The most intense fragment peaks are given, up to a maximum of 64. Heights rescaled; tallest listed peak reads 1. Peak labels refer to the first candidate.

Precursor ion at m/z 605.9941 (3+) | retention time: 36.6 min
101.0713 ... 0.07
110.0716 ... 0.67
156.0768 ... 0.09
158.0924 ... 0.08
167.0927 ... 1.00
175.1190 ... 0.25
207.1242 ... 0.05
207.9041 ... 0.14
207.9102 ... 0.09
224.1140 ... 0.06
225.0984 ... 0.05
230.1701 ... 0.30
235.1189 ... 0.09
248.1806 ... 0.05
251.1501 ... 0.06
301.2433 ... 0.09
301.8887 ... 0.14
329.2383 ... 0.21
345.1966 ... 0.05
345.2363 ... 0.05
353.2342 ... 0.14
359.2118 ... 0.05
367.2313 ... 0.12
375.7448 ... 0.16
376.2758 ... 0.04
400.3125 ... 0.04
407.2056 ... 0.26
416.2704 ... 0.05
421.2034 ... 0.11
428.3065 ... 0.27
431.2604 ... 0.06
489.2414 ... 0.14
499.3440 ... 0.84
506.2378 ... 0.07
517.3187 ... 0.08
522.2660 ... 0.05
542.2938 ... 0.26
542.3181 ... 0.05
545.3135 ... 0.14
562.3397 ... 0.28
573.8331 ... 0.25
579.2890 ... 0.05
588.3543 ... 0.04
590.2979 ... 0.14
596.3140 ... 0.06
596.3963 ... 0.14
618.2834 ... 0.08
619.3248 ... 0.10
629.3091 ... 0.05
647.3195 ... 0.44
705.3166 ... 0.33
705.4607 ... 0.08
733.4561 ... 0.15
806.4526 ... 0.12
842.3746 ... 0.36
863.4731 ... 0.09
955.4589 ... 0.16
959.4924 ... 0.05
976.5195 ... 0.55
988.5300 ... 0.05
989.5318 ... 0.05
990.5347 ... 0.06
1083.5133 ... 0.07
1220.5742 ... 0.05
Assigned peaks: Q immonium = 101.0713 | H immonium = 110.0716 | y1-NH3 = 158.0924 | y1 = 175.1190 | cleaved tag = 230.1701 | a1 = 301.2433 | b1 = 329.2383 | b5^2 = 367.2313 | a2 = 400.3125 | b2 = 428.3065 | b6^2 = 431.2604 | y4 = 489.2414 | b3 = 499.3440 | b4 = 596.3963 | y5 = 618.2834 | y6 = 705.3166 | a5 = 705.4607 | b5 = 733.4561 | y7 = 842.3746 | y8 = 955.4589 | y9 = 1083.5133 | y10 = 1220.5742
Candidate: [+229.1629]-VVAPHQLHSEANER
Assignment confidence: confident, 99%
Competing matches: none
Formula: C75[13C]4H127N24[15N]O24
Error: +0.8 ppm
Protein's organism: Mus musculus
Residues the ladder does not order: A11-E13

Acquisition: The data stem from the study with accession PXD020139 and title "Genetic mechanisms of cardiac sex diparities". Species: Mus musculus. Sample conditions: material: heart; mixed conditions: sexes and strains or genotypes in one TMT set; fraction: 3. Proteolytic enzyme: trypsin. Fragment spectra were generated by HCD and measured on Q Exactive HF.